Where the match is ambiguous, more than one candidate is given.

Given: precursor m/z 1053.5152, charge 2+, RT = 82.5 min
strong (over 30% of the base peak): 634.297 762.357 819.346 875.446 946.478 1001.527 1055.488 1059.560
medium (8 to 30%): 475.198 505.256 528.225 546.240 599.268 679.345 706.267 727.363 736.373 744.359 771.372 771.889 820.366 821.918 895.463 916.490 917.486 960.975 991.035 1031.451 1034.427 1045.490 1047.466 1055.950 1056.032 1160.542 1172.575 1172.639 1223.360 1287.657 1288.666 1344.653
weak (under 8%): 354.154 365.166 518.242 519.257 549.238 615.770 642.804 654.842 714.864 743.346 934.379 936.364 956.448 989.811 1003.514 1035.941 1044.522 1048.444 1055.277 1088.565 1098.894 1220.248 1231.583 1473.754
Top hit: AGGM[+15.9949]QAC[+71.0371]LDLIALQEC[+57.0215]LGR
Match probability: 70%
Explained peaks: y4 (505.256), y5 (634.297), b7 (706.267), y6 (762.357), b8 (819.346), y7 (875.446), b9 (934.379), y8 (946.478), y16++ (960.975), prec-H2O++ (1044.522), b10 (1047.466), y9 (1059.560), b11 (1160.542), y10 (1172.639), b12 (1231.583), y11 (1287.657), y11 13C (1288.666), b13 (1344.653)

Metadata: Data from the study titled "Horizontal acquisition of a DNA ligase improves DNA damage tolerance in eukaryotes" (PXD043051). Sample organism: Adineta vaga. Sample conditions: material: whole animal soluble protein extract. The proteins were cleaved with trypsin. Mass spectrometer: timsTOF Pro.